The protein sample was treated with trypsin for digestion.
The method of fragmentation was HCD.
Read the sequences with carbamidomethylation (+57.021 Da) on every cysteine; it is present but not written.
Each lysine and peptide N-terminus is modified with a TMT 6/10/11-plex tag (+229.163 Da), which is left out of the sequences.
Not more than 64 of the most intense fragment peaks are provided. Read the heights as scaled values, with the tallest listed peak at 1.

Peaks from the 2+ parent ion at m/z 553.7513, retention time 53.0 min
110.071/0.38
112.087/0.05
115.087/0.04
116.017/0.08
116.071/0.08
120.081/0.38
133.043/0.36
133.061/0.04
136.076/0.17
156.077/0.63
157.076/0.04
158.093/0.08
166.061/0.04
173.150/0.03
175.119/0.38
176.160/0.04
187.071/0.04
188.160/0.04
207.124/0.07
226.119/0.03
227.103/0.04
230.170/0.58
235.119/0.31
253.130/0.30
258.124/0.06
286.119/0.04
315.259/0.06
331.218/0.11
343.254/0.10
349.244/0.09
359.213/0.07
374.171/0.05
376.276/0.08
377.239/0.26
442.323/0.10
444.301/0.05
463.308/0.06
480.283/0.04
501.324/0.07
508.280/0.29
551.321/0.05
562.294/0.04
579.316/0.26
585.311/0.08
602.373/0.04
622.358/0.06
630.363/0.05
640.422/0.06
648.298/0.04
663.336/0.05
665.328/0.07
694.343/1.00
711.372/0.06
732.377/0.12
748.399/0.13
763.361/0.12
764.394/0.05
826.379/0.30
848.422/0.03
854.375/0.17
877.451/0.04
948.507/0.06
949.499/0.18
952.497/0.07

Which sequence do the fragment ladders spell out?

The precursor, m/z 553.7513 with charge state 2+, has neutral mass 1105.488 Da.

The b-ion series, read from the N-terminus, with a start of 1.007 (one proton):
b1 377.239: +376.232 = F with the terminal +229.16
b2 508.280: +131.041 = M
b3 579.316: +71.036 = A
b4 694.343: +115.027 = D
b5 854.375: +160.032 = C(+57.02)
Delta (MH+ - H2O - last b): 234.11 = a gap that may be A + Y, or F + S, or H + P (this step gives no order)

From these steps alone: FMADC<234.11>.

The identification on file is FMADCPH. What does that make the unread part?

234.11 Da is PH, whose residues add up to 234.112.
The peptide's calculated mass is 1105.489 Da.

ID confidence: 0.98
What each peak is: [(110.071, "imm. H"), (120.081, "imm. F"), (133.043, "imm. C(cam)"), (156.077, "y1"), (187.071, "internal-AD"), (230.170, "tag ion"), (235.119, "y2-H2O"), (253.130, "y2"), (349.244, "a1"), (377.239, "b1"), (480.283, "a2"), (508.280, "b2"), (551.321, "a3"), (579.316, "b3"), (694.343, "b4"), (826.379, "a5"), (854.375, "b5")]